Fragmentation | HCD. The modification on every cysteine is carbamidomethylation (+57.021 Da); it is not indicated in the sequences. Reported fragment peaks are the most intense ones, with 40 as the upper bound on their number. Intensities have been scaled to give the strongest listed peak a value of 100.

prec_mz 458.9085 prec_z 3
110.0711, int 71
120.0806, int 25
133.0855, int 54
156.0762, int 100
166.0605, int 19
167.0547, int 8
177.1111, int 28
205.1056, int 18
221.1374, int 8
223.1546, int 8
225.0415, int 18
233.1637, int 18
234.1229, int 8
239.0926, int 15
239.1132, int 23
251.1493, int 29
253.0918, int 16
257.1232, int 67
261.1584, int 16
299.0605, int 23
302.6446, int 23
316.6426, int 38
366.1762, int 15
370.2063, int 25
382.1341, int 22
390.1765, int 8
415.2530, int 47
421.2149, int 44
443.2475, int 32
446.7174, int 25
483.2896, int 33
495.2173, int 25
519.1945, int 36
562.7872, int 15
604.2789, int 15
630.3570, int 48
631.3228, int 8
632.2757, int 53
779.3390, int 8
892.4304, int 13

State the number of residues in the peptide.
Length: 11 residues.

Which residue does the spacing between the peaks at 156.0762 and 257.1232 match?
The residue mass of threonine (T) is 101.0477, which matches the gap of 101.0470.

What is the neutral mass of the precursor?
Neutral mass: 1373.704 Da; formula: (m/z − 1.00728) × 3.

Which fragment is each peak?
156.0762 y1 +H, 257.1232 y2 +T, 370.2063 y3 +I, 483.2896 y4 +I, 630.3570 y5 +F, 562.7872 y9(2+), 631.3228 y10(2+) +H, 421.2149 y10(3+), 251.1493 b2 +IH, 366.1762 b3 +D, 495.2173 b4 +E, 632.2757 b5 +H, 316.6426 b5(2+), 892.4304 b7 +LF, 446.7174 b7(2+), 239.1132 y2-H2O, 223.1546 a2, 604.2789 a5, 233.1637 int LF-CO, 253.0918 int HD, 261.1584 int LF, 382.1341 int HDE, 519.1945 int HDEH, 110.0711 immonium H, 120.0806 immonium F

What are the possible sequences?
IHDEHLFIITH (confidence 0.99)